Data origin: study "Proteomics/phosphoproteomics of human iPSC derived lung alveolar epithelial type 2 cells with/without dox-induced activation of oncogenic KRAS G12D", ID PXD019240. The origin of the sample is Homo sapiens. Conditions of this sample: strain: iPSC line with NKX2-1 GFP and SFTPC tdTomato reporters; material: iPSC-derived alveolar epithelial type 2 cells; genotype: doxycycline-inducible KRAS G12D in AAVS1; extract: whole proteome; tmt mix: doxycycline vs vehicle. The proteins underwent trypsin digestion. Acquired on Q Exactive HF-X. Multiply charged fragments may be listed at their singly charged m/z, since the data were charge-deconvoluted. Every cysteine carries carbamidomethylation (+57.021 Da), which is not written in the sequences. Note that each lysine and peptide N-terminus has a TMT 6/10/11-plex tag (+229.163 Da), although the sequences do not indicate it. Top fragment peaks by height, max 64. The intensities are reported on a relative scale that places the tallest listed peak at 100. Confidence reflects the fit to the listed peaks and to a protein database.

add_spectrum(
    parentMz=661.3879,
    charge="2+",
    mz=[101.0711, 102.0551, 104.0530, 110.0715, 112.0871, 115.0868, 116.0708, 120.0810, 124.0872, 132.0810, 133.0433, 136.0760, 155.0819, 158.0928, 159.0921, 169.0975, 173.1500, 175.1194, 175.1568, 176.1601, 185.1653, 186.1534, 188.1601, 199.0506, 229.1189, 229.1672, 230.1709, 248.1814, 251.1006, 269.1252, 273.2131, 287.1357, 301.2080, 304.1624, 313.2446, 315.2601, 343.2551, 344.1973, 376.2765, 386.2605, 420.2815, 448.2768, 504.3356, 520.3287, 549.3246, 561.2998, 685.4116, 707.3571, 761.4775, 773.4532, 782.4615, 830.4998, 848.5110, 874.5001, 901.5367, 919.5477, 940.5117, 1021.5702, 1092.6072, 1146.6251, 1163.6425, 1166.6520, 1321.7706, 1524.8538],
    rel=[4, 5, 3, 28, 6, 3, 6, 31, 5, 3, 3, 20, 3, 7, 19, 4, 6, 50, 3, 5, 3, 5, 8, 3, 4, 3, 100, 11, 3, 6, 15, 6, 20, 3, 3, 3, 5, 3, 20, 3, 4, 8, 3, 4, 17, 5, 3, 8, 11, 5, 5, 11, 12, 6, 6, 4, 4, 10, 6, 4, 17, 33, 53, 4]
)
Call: AFTLVSAVER, firm
PTMs: only the fixed ones; Monoisotopic mass: 1320.7604 Da; Mass error: +0.6 ppm; Share of listed intensity explained: 58%; Source protein: Transforming growth factor-beta receptor-associated protein 1 (TGFBRAP1, Q8WUH2); Protein positions: 6-15; Organism: Homo sapiens; Order not fixed by the main ion series: L4-V5
Explained peaks:
102.0551: imm. E
112.0871: imm. R-NH3
120.0810: imm. F
158.0928: y1-NH3
175.1194: y1
230.1709: cleaved tag
273.2131: a1
287.1357: y2-NH3
301.2080: b1
304.1624: y2
420.2815: a2
448.2768: b2
549.3246: b3
561.2998: y5
761.4775: b5
773.4532: y7
830.4998: b6-H2O
848.5110: b6
874.5001: y8
901.5367: b7-H2O
919.5477: b7
1021.5702: y9
1321.7706: precursor